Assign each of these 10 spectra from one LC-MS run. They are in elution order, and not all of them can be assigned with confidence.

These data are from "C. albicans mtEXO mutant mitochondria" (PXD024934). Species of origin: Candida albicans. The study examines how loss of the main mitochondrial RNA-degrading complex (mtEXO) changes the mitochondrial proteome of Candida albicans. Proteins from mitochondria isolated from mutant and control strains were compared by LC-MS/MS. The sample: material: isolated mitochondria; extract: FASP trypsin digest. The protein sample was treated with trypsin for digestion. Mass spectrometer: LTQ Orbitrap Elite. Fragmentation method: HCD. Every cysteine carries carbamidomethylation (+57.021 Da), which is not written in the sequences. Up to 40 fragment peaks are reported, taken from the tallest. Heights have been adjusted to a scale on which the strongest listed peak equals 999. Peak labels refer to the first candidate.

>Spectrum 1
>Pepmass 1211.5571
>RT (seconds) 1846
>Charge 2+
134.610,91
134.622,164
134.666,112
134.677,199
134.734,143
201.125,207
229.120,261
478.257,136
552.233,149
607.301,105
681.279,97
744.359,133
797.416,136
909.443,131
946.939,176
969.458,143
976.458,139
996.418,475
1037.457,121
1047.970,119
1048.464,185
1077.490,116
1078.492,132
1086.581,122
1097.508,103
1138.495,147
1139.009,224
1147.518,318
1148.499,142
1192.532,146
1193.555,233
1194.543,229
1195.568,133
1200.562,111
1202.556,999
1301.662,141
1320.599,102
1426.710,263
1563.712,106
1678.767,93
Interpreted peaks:
1202.556 prec-H2O++
996.418 b9
1426.710 y12
229.120 b2
201.125 a2
1048.464 y18++ 13C
552.233 b5
1138.495 b20++
969.458 y8
478.257 y4
744.359 y6
1037.457 b18++
1047.970 y18++
607.301 y5
1097.508 y19++
681.279 b6
1678.767 b15
Leading candidate: EVVSDESIDKQNSPQHEETTK plus a sodium ion in place of a proton (+21.982 Da), site not determined
Reliability: 0.90
Close rivals: nothing close
Taxon: Candida albicans; Neutral mass: 2421.100 Da

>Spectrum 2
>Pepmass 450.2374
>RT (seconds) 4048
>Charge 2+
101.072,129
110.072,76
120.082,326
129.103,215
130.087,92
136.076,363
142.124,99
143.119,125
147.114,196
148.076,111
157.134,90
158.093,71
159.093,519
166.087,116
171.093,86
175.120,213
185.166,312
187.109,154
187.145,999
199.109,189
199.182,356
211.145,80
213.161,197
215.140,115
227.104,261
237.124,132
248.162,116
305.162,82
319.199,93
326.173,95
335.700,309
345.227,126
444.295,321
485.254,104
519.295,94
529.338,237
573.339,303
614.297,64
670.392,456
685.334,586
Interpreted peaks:
187.145 a2
685.334 y5
136.076 immonium Y
120.082 immonium F
175.120 y1
215.140 b2
485.254 y3
305.162 y2-NH3
158.093 y1-NH3
614.297 y4
Leading candidate: TIAEYFR
Reliability: 0.45
Close rivals: TLAEYFR (0.45)
Neutral mass: 898.460 Da

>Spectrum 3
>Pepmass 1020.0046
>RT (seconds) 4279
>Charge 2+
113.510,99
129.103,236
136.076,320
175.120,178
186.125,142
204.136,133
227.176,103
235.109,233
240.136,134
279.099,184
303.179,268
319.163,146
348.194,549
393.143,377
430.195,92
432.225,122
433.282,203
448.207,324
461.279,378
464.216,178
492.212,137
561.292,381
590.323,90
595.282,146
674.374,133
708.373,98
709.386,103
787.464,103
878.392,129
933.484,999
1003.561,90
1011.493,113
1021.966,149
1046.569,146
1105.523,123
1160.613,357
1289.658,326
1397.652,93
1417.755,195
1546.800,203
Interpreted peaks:
933.484 y7
393.143 b3
1160.613 y9
1289.658 y10
136.076 immonium Y
303.179 y2
1546.800 y12
1417.755 y11
279.099 b2
464.216 a4
175.120 y1
1046.569 y8
595.282 y4
492.212 b4
878.392 b7
1105.523 b9
432.225 y3
709.386 y11++
708.373 y5
Leading candidate: YDNVEKENLPQLYEQR via the M+1 peak
Reliability: 0.99
Close rivals: nothing close
Cleavages seen: 13 of 15; Taxon: Candida albicans; Neutral mass: 2037.995 Da (M+1 peak)

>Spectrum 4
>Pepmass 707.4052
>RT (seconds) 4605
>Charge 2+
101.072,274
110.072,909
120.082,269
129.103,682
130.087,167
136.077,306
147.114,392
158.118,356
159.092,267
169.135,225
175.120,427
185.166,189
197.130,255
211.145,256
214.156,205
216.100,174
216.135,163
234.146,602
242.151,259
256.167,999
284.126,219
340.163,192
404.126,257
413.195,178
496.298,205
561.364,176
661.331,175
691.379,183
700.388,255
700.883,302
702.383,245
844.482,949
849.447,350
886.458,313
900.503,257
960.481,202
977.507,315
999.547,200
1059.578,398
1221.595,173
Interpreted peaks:
256.167 b3
844.482 y8
129.103 y1-H2O
234.146 y2
1059.578 y10
147.114 y1
101.072 immonium Q
284.126 int PAD
561.364 y5
130.087 y1-NH3
216.135 y2-H2O
Leading candidate: AAIVSQPADTLLSK
Reliability: 0.90
Close rivals: nothing close
Cleavages seen: 6 of 13; Taxon: Candida albicans; Neutral mass: 1412.796 Da

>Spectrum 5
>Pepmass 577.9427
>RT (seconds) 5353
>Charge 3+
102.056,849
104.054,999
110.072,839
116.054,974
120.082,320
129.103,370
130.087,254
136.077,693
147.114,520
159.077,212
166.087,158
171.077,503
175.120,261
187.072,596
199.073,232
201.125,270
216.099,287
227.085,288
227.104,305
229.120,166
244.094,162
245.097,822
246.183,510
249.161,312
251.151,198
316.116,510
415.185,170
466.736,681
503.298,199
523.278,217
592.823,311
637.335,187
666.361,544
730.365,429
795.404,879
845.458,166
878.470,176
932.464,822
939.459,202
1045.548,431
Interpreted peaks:
102.056 immonium E
110.072 immonium H
147.114 y1
246.183 y2
129.103 y1-H2O
120.082 immonium F
592.823 y10++
216.099 a2
130.087 y1-NH3
845.458 y7
244.094 b2
Leading candidate: NEDGEPEISHFIDVK via the M+3 peak
Reliability: 0.65
Close rivals: N[+0.9840]EDGEPEISHFIDVK via the M+2 peak (0.20)
Taxon: Candida albicans; Neutral mass: 1730.806 Da (M+3 peak)

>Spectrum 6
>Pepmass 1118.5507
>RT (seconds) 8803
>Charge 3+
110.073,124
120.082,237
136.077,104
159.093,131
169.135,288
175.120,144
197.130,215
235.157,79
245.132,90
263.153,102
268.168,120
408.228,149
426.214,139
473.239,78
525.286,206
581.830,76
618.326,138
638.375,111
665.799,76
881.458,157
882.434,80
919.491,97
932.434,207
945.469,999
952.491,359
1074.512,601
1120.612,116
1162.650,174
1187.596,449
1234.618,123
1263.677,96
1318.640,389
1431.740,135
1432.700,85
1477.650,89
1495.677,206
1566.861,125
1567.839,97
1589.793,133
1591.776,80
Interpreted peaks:
945.469 y8
1074.512 y9
1187.596 y10
1318.640 y11
169.135 int PV-CO
120.082 immonium F
197.130 int PV
932.434 b8
1495.677 b13
175.120 y1
618.326 y5
1589.793 y14
110.073 immonium H
268.168 int PVA
136.077 immonium Y
245.132 int FP
473.239 y8++
665.799 b12-H2O++
Leading candidate: LQDYGFHAPTMSFPVAGTLMIEPTESENLR via the M+2 peak
Reliability: 0.90
Close rivals: nothing close
Cleavages seen: 9 of 29; Taxon: Candida albicans; Neutral mass: 3352.630 Da (M+2 peak)

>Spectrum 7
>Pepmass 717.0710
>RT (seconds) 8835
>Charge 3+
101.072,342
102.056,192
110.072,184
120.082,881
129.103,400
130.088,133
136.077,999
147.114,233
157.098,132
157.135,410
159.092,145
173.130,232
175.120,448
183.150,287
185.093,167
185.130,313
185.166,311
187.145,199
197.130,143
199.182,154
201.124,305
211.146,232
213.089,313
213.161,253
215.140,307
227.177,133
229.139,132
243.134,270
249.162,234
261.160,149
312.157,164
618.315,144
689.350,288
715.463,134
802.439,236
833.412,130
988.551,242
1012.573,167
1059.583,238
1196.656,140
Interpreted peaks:
157.135 a2
129.103 y1-H2O
185.130 b2
689.350 y6
802.439 y7
147.114 y1
102.056 immonium E
1012.573 y9
312.157 int PDV
261.160 y2
618.315 y5
1196.656 y11
130.088 y1-NH3
Leading candidate: AILELTPDVPSPLIAIDENK via the M+1 peak
Reliability: 0.90
Close rivals: nothing close
Cleavages seen: 8 of 19; Neutral mass: 2148.191 Da (M+1 peak)

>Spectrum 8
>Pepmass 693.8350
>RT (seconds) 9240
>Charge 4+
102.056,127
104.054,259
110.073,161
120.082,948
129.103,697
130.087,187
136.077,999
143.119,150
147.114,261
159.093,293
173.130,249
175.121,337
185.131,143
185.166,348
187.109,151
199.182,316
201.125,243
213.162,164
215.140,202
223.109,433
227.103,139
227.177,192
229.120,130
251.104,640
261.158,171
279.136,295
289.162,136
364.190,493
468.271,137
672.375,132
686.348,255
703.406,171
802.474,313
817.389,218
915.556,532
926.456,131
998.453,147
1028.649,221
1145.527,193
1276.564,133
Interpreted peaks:
136.077 immonium Y
120.082 immonium F
185.166 a2
175.121 y1
104.054 immonium M
686.348 y6
817.389 y7
1145.527 y10
213.162 b2
110.073 immonium H
468.271 y4
1276.564 y11
Leading candidate: LVGGVFSSVASNYDVMNDVMSMGVHR via the M+1 peak
Reliability: 0.90
Close rivals: nothing close
Cleavages seen: 7 of 25; Taxon: Candida albicans; Neutral mass: 2771.311 Da (M+1 peak)

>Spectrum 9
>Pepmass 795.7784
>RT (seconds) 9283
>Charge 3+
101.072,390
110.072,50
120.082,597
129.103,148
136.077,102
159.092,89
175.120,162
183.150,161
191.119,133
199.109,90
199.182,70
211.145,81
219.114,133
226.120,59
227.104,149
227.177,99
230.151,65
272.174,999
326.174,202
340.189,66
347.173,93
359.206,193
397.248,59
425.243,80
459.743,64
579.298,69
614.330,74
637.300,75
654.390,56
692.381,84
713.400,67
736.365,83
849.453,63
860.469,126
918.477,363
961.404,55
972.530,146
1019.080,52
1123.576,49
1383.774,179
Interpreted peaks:
272.174 y2
120.082 immonium F
101.072 immonium Q
326.174 int PID
1383.774 y12
175.120 y1
183.150 int PI-CO
191.119 a2
219.114 b2
860.469 y7
347.173 b3
211.145 int PI
425.243 int PIDV
614.330 y5
713.400 y6
340.189 int PIE
230.151 int TK
226.120 int QP
654.390 int PIDVTK
1019.080 y18++
Leading candidate: FAQPIDVTKPIEAIFVLNDPR via the M+2 peak
Reliability: 0.90
Close rivals: nothing close
Cleavages seen: 8 of 20; Taxon: Candida albicans; Neutral mass: 2384.313 Da (M+2 peak)

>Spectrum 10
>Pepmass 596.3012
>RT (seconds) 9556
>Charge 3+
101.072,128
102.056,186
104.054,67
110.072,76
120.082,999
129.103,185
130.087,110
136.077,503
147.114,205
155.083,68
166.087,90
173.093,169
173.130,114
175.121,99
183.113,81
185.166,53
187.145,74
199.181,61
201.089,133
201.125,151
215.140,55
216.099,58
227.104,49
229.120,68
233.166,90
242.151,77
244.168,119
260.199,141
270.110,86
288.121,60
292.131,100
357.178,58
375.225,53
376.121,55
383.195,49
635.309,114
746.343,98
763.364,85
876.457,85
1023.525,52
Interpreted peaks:
120.082 immonium F
136.077 immonium Y
147.114 y1
102.056 immonium E
129.103 y1-H2O
173.093 a2
201.125 int SL
260.199 y2
201.089 b2
101.072 immonium Q
173.130 int SL-CO
635.309 y5
130.087 y1-NH3
292.131 int YQ
746.343 b7-NH3
270.110 b3-H2O
876.457 y7
763.364 b7
183.113 int SL-H2O
242.151 int LQ
229.120 int DI
104.054 immonium M
288.121 b3
376.121 int MED
375.225 y3
1023.525 b9
383.195 b4-H2O
Leading candidate: AESLYQAFLQMEDIK via the M+1 peak
Reliability: 0.99
Close rivals: nothing close
Cleavages seen: 9 of 14; Taxon: Candida albicans; Neutral mass: 1785.882 Da (M+1 peak)